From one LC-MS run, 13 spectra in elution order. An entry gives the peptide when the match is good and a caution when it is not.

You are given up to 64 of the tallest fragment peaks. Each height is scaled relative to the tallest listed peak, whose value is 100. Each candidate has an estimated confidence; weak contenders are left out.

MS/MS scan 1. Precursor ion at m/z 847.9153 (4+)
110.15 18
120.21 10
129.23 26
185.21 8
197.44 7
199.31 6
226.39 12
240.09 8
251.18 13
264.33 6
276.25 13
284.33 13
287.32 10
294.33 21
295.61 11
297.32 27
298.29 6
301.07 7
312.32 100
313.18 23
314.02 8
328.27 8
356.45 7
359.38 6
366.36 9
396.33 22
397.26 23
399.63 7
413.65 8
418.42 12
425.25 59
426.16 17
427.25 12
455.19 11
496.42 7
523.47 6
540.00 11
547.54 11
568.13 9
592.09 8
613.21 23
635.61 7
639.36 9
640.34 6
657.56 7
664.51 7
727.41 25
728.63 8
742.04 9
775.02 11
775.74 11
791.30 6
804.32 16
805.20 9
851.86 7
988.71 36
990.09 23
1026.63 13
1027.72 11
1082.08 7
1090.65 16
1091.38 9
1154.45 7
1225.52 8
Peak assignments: [(791.30, "y6"), (396.33, "y6(2+)"), (496.42, "y8(2+) +EA"), (540.00, "y9(2+) +S"), (1225.52, "y10 +F"), (613.21, "y10(2+)"), (1090.65, "y19(2+)"), (727.41, "y19(3+)"), (1154.45, "y20(2+) +K"), (988.71, "y26(3+)"), (1026.63, "y27(3+) +L"), (425.25, "b4"), (568.13, "b16(3+)"), (397.26, "a4"), (312.32, "b6(2+) or b3"), (110.15, "Imm-H"), (120.21, "Imm-F"), (426.16, "b4 iso1")]
Rank 1: SSHLPTEVTEKPQAVPVSFEFSEAKDEN[+0.9840]ER, 30%; or none of these, 70%

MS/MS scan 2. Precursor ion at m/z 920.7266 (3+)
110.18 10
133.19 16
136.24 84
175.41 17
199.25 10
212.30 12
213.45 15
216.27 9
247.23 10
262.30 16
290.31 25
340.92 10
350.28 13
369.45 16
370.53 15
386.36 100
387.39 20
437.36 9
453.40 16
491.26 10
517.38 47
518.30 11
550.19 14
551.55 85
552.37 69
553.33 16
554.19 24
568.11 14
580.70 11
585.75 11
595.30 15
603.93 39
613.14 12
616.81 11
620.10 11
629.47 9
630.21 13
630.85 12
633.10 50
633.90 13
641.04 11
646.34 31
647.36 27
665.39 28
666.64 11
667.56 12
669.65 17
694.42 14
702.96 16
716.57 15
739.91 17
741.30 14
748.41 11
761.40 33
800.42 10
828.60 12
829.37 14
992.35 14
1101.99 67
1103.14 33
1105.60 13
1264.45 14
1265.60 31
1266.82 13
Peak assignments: [(386.36, "y3 +PNR"), (517.38, "y4 +M"), (646.34, "y5 +E"), (761.40, "y6 +D"), (1265.60, "y10"), (350.28, "b3 +IVH"), (437.36, "b4 +S"), (665.39, "b6 +LD"), (1105.60, "b9 +YYN"), (603.93, "b10(2+) +T"), (748.41, "b12(2+) +C[+57.0215]E"), (828.60, "y13(2+) or b7"), (110.18, "Imm-H"), (136.24, "Imm-Y"), (387.39, "y3 iso1"), (518.30, "y4 iso1")]
Rank 1: IVHSLDYYNTC[+57.0215]EYPN[+0.9840]EDEMPNR, 85%; or none of these, 15%
Error: +3.6 ppm; From protein: Serrate RNA effector molecule homolog (Srrt, Q99MR6); Position in protein: 617-638; Residues the ladder does not order: I1-H3, L5-D6, Y7-N9, C11-E12, Y13-E16, P20-R22

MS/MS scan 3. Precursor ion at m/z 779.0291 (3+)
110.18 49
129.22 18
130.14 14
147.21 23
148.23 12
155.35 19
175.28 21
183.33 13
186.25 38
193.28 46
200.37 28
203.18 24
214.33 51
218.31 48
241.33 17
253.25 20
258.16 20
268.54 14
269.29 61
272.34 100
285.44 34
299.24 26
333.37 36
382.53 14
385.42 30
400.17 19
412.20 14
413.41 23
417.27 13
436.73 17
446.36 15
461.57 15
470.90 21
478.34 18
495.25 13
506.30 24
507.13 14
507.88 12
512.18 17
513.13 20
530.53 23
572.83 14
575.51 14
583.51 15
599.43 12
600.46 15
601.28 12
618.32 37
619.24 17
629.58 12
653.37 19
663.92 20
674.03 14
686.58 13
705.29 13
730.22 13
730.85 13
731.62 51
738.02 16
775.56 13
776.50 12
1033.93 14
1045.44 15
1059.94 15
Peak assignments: [(147.21, "y1 +K"), (218.31, "y2 +A"), (333.37, "y3 +D"), (446.36, "y4 +I"), (575.51, "y5 +E"), (775.56, "y7 +AE"), (674.03, "y12(2+)"), (738.02, "y13(2+) +Q"), (1033.93, "y18(2+)"), (269.29, "b2 +HM"), (618.32, "b5 +MAF"), (731.62, "b6 +I"), (129.22, "y1-H2O"), (241.33, "a2"), (600.46, "b5-H2O or y11-H2O(2+)"), (110.18, "Imm-H"), (619.24, "b5 iso1")]
Rank 1: HMMAFIEQEANEKAEEIDAK isolated at M+1, 60%; or HMMAFIEQ[+0.9840]EANEKAEEIDAK, 20%; or HMMAFIEQEAN[+0.9840]EKAEEIDAK, 5%

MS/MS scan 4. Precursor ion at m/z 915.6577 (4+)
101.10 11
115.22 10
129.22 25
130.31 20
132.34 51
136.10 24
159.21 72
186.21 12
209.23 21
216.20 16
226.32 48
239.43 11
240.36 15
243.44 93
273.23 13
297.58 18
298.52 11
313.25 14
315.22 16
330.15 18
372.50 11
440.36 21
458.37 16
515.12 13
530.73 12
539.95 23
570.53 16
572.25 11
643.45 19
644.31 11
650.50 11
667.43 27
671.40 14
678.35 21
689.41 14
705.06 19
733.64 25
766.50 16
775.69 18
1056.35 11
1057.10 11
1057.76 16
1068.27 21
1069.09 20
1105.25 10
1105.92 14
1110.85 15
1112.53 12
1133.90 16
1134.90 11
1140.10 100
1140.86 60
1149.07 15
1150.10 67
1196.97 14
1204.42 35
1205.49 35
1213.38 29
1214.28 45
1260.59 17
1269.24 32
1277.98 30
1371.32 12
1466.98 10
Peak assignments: [(667.43, "y5"), (733.64, "y11(2+)"), (705.06, "y16(3+)"), (1149.07, "y18(2+) +GQ"), (1213.38, "y19(2+) +Q"), (1068.27, "y25(3+)"), (1110.85, "y26(3+) +Q"), (243.44, "b2 +NQ"), (330.15, "b3 +S"), (458.37, "b4 +Q"), (678.35, "b6 +GY"), (1105.92, "b27(3+)"), (1204.42, "y19-H2O(2+)"), (313.25, "b3-NH3"), (440.36, "b4-H2O"), (136.10, "Imm-Y"), (159.21, "Imm-W")]
Rank 1: NQSQGYNQWQQGQFWGQKPWSQHYHQGYY isolated at M+1, 70%; or none of these, 30%

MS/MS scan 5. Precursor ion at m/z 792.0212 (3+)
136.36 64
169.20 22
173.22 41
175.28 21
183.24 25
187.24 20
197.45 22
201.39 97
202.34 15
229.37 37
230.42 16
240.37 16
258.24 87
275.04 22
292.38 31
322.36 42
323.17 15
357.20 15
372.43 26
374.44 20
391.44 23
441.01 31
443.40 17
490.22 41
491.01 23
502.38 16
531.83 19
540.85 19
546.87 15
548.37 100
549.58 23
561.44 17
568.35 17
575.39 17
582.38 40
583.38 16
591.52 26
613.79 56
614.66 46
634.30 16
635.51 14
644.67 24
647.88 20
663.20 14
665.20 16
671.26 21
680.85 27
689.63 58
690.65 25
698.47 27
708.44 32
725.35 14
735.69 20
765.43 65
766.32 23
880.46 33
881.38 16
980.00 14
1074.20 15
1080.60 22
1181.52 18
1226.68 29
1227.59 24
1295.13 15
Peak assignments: [(175.28, "y1 +R"), (322.36, "y2 +F"), (548.37, "y4 +PE"), (275.04, "y4(2+)"), (708.44, "y5 +C[+57.0215]"), (765.43, "y6 +G"), (880.46, "y7 +N[+0.9840]"), (441.01, "y7(2+)"), (490.22, "y8(2+) +V"), (1181.52, "b9"), (591.52, "b9(2+)"), (698.47, "b11(2+) +IT"), (502.38, "b4-H2O"), (582.38, "b9-H2O(2+)"), (689.63, "b11-H2O(2+)"), (531.83, "y9-H2O(2+) or b8-H2O(2+)"), (540.85, "y9(2+) or b8(2+)"), (647.88, "y11(2+) or b10(2+)"), (1080.60, "y9 or b8"), (136.36, "Imm-Y"), (766.32, "y6 iso1"), (881.38, "y7 iso1")]
Rank 1: EVYQYMHETITVN[+0.9840]GC[+57.0215]PEFR, 90%
Error: +0.5 ppm; From protein: Protein lin-7 homolog A (Lin7a, Q8JZS0); Position in protein: 67-85; Residues the ladder does not order: E1-T9, I10-T11, P16-E17

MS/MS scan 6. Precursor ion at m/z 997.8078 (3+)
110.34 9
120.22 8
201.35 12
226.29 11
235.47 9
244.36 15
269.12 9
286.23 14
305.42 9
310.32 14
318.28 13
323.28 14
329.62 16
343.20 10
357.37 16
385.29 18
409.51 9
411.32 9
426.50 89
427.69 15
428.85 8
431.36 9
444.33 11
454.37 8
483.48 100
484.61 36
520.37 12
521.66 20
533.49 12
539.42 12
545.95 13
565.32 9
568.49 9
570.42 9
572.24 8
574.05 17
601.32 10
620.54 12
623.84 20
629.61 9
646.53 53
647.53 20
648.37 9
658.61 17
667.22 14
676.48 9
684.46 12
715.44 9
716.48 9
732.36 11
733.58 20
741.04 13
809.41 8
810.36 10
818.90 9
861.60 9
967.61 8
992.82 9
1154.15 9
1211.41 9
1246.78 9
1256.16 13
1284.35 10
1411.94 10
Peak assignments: [(426.50, "y4"), (483.48, "y5 +G"), (646.53, "y6 +Y"), (809.41, "y7 +Y"), (967.61, "y9 +GT"), (323.28, "b3 +GQH"), (533.49, "b5 +PL"), (620.54, "b6 +S"), (733.58, "b7 +I"), (861.60, "b8 +Q"), (431.36, "b8(2+)"), (574.05, "b11(2+) +PMG"), (667.22, "b13(2+) +VS"), (110.34, "Imm-H"), (120.22, "Imm-F"), (427.69, "y4 iso1"), (484.61, "y5 iso1"), (647.53, "y6 iso1")]
Rank 1: GQHPLSIQPMGVSFTAENEGTYYGPPGR isolated at M+1, 35%; or GQHPLSIQPMGVSFTAEN[+0.9840]EGTYYGPPGR, 25%; or GQHPLSIQ[+0.9840]PMGVSFTAENEGTYYGPPGR, 10%; or none of these, 30%

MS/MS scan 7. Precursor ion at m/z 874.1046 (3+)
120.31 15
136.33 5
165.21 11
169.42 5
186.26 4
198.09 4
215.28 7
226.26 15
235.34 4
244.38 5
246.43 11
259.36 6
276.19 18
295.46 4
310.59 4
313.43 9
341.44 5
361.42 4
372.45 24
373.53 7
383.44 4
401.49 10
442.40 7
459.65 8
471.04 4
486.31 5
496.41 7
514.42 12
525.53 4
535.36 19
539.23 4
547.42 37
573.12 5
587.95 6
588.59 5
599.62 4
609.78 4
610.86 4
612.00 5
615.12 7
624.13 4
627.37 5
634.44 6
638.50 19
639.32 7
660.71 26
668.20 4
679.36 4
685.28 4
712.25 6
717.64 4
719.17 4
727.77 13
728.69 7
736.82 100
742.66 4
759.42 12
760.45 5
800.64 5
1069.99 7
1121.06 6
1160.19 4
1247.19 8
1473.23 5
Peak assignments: [(246.43, "y2 +AR"), (361.42, "y3 +D"), (547.42, "y5 +GE"), (660.71, "y6 +L"), (759.42, "y7 +V"), (535.36, "y9(2+) +FY"), (165.21, "b3(2+) +KVT"), (442.40, "b4 +L"), (638.50, "b6 +PV"), (717.64, "b7-H2O"), (120.31, "Imm-F"), (136.33, "Imm-Y"), (639.32, "b6 iso1"), (760.45, "y7 iso1")]
Rank 1: KVTLPVPDQEGQEEFYVLGEDAR isolated at M+1, 90%
From protein: UBX domain-containing protein 6 (Ubxn6, Q99PL6); Position in protein: 225-247; Residues the ladder does not order: K1-T3, P5-V6, P7-E14, F15-Y16, G19-E20, A22-R23

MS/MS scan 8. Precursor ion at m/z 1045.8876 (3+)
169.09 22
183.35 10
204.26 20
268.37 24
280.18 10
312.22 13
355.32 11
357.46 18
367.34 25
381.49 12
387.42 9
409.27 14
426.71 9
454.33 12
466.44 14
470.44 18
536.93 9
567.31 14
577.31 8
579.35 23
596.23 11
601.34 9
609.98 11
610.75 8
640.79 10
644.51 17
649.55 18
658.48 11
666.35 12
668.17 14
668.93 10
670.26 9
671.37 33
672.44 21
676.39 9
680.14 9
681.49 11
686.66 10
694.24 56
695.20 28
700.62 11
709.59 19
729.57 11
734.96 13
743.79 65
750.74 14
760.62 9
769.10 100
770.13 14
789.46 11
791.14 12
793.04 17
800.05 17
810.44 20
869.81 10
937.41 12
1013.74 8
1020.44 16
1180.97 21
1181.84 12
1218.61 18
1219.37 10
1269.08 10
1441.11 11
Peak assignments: [(204.26, "y2 +GK"), (671.37, "y6"), (769.10, "y15(2+)"), (810.44, "b8"), (454.33, "b9(2+) +P"), (1020.44, "b10 +L"), (1218.61, "b12 +PT"), (609.98, "b12(2+)"), (658.48, "b13(2+) +P"), (694.24, "b14(2+) +A"), (743.79, "b15(2+) +V"), (800.05, "b16(2+) +L"), (791.14, "b16-H2O(2+)"), (355.32, "b7(2+) or b4-H2O")]
Rank 1: GDLSQHATPLPTPAVLPGDSPITPTPEQIGK isolated at M+1, 90%
From protein: Target of Myb1 membrane trafficking protein (Tom1, O88746); Position in protein: 189-219; Residues the ladder does not order: G1-T8, P11-T12, P17-T25, P26-I29, G30-K31

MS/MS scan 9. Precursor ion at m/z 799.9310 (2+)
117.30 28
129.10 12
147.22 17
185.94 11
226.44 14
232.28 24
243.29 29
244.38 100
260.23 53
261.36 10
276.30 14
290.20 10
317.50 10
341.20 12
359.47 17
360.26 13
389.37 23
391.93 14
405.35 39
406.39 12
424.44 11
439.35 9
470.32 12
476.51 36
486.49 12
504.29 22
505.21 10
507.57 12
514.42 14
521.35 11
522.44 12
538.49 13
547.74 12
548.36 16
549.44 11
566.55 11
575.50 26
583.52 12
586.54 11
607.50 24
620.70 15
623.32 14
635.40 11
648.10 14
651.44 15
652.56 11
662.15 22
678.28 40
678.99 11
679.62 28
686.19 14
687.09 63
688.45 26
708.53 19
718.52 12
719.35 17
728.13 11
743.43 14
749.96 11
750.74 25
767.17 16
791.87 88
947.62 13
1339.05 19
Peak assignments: [(147.22, "y1 +K"), (389.37, "y4 +GGQ"), (476.51, "y5 +S"), (470.32, "b4"), (583.52, "b5 +I"), (566.55, "b5-NH3"), (679.62, "b6-NH3"), (791.87, "precursor-NH3(2+)")]
Rank 1: NIQNILAQ[+0.9840]NLSGGQK, 30%; or NIQNILAQN[+0.9840]LSGGQK, 25%; or NIQNILAQNLSGGQK isolated at M+1, 15%; or SRKFFTGSLAEVEK, 10%; or none of these, 20%

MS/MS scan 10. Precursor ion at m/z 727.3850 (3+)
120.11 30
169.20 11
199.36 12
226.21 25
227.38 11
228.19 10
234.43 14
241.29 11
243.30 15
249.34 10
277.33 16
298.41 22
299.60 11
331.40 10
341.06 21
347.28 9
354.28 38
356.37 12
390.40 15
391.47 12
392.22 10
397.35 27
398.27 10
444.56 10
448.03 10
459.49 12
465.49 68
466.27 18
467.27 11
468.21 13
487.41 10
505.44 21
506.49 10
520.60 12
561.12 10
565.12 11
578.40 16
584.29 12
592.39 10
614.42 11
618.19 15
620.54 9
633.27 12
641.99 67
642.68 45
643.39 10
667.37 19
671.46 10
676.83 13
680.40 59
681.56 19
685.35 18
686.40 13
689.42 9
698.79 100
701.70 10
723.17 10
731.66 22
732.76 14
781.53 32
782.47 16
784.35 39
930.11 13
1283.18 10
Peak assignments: [(347.28, "y3 +ISK"), (505.44, "y5 +SA"), (731.66, "y7 +LI"), (465.49, "y9(2+) +PT"), (565.12, "y11(2+) +AQ"), (641.99, "y13(2+) +PG"), (698.79, "y14(2+) +L"), (614.42, "b5"), (685.35, "b6 +A"), (784.35, "b7 +V"), (781.53, "b15(2+)"), (487.41, "y5-H2O"), (667.37, "b6-H2O")]
Rank 1: EEEPEAVLPGAQPTLISAISK isolated at M+1, 55%; or EEEPEAVLPGAQ[+0.9840]PTLISAISK, 25%; or none of these, 20%
The 1 Da shift has two readings: isotope or deamidation.

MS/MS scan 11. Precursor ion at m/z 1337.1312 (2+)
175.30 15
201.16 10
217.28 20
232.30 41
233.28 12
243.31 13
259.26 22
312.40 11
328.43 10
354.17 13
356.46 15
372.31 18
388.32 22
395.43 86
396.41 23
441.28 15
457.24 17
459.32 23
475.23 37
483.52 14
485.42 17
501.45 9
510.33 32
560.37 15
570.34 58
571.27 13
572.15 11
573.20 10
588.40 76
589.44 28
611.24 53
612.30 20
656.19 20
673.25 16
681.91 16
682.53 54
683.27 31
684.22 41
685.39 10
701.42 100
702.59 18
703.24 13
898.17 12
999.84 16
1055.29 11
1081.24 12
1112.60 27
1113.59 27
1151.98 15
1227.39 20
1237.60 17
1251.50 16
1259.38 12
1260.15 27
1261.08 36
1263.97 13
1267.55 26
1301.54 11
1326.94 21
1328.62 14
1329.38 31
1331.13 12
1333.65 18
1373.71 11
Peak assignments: [(175.30, "y1 +R"), (232.30, "y2 +G"), (395.43, "y3 +Y"), (510.33, "y4 +D"), (611.24, "y5 +T"), (682.53, "y6 +A"), (1112.60, "y10"), (201.16, "b2 +LS"), (459.32, "b4 +EE"), (588.40, "b5 +E"), (701.42, "b6 +I"), (1301.54, "b11"), (441.28, "b4-H2O"), (570.34, "b5-H2O"), (560.37, "a5"), (396.41, "y3 iso1"), (571.27, "b5-H2O iso1"), (589.44, "b5 iso1"), (612.30, "y5 iso1"), (702.59, "b6 iso1")]
Rank 1: LSEEEILEN[+0.9840]QDLFLTSEATDYGR, 40%; or LSEEEILENQDLFLTSEATDYGR isolated at M+1, 25%; or LSEEEILENQ[+0.9840]DLFLTSEATDYGR, 25%
From protein: Reticulocalbin-2 (Rcn2, Q8BP92); Position in protein: 286-308

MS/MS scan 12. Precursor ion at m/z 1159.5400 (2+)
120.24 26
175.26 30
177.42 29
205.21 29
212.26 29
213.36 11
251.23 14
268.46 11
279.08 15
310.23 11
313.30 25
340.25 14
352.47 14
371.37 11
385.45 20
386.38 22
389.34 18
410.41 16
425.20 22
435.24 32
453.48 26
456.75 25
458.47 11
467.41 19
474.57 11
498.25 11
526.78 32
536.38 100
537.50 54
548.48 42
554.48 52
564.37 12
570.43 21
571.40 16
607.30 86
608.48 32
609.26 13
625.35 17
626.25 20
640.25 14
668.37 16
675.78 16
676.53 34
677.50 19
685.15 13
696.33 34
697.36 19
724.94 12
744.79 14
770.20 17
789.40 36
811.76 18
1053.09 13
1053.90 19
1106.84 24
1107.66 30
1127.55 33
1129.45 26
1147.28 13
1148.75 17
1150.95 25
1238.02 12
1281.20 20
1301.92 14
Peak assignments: [(175.26, "y1 +R"), (435.24, "y3 +ME"), (548.48, "y4 +L"), (676.53, "y5 +Q"), (789.40, "y6 +L"), (1053.90, "y8 +TY"), (205.21, "b2 +GF"), (352.47, "b3 +F"), (467.41, "b4 +D"), (564.37, "b5 +P"), (1148.75, "y9-H2O"), (536.38, "a5"), (1150.95, "precursor-H2O(2+)"), (120.24, "Imm-F"), (677.50, "y5 iso1")]
Rank 1: GFFDPNTEEN[+0.9840]LTYLQLMER, 65%; or GFFDPN[+0.9840]TEENLTYLQLMER, 15%; or GFFDPNTEENLTYLQLMER isolated at M+1, 10%
From protein: Plectin (Plec, Q9QXS1); Position in protein: 4233-4251

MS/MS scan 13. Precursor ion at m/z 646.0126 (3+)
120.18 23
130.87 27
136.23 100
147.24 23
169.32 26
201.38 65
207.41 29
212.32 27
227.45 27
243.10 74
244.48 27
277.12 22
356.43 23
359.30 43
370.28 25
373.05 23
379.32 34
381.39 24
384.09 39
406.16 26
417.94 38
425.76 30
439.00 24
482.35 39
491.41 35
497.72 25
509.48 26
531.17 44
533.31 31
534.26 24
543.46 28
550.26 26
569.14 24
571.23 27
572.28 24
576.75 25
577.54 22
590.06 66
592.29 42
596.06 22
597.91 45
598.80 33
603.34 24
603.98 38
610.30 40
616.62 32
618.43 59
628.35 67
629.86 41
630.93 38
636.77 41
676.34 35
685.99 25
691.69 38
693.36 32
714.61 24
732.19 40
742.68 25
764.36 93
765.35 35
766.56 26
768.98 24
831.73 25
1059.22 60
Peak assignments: [(359.30, "y3 +LVK"), (243.10, "b3 +GGK"), (381.39, "b8(2+)"), (439.00, "b9(2+) +D"), (482.35, "b10(2+) +S"), (596.06, "b12(2+) +VE")]
Rank 1: GGKAVANYDSVEAGEKLVK isolated at M+1, 98%
From protein: Peroxisomal multifunctional enzyme type 2 (Hsd17b4, P51660); Position in protein: 66-84; Residues the ladder does not order: G1-K3, A4-Y8, V11-E12, A13-K16, L17-K19

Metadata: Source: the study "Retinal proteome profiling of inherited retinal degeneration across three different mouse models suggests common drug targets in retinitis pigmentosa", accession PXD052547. The sample comes from Mus musculus. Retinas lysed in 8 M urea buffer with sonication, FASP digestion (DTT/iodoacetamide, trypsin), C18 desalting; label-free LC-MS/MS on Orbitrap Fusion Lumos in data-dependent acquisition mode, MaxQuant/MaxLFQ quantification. Sample details: material: retina; genotype: RhoP23H/WT heterozygous; health: retinitis pigmentosa model (autosomal dominant). Protease for the digest: trypsin. Acquisition: HCD on Orbitrap Fusion Lumos. Fragment masses are of low resolution, good to about 0.5 m/z.